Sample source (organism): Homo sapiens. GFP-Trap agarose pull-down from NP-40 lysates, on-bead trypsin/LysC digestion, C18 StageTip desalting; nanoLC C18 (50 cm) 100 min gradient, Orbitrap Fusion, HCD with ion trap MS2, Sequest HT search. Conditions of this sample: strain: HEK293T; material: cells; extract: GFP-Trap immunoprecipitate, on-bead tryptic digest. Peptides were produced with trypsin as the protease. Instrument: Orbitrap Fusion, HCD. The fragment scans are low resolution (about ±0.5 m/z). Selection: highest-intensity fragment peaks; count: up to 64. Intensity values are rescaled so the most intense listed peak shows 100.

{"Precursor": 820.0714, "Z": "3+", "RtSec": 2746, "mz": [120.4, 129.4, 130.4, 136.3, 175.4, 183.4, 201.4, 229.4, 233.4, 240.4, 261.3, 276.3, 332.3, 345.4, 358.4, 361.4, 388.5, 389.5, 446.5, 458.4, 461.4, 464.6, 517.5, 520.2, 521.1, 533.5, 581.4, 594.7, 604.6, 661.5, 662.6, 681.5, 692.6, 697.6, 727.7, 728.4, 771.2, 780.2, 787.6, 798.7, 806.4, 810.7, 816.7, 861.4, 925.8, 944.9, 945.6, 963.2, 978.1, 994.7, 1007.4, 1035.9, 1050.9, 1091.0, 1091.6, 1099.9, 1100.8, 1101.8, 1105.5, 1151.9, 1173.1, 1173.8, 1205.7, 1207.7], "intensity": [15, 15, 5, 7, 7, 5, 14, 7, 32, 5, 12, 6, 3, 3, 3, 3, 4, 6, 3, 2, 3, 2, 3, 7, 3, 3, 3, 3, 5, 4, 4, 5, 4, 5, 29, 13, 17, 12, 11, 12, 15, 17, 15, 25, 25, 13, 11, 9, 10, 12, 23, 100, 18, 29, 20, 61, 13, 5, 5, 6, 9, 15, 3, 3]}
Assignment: LFQGYETEEREETELSEKIK
Confidence: very strong, 99%
Modifications: none; Theoretical neutral mass: 2457.1911 Da; Precursor mass error: +0.5 ppm; Share of listed intensity explained: 42%; Bonds covered: 10 of 19; From protein: Male-specific lethal 1 homolog (MSL1, Q68DK7); Position in protein: 282-301; Organism: Homo sapiens; Precursor neutral mass: 2457.192 Da; Order taken from the database: Q3-G4, E11-S16, K18-K20
Fragment assignments: [(1035.9, "b17 2+ or y17 2+"), (1099.9, "b18 2+ or y18 2+"), (233.4, "a2"), (925.8, "y15 2+"), (861.4, "y14 2+"), (1007.4, "y16 2+"), (810.7, "y13 2+"), (261.3, "b2"), (1173.1, "y19 2+"), (681.5, "y11 2+"), (388.5, "y3"), (517.5, "y4"), (361.4, "a3"), (1205.7, "y10")]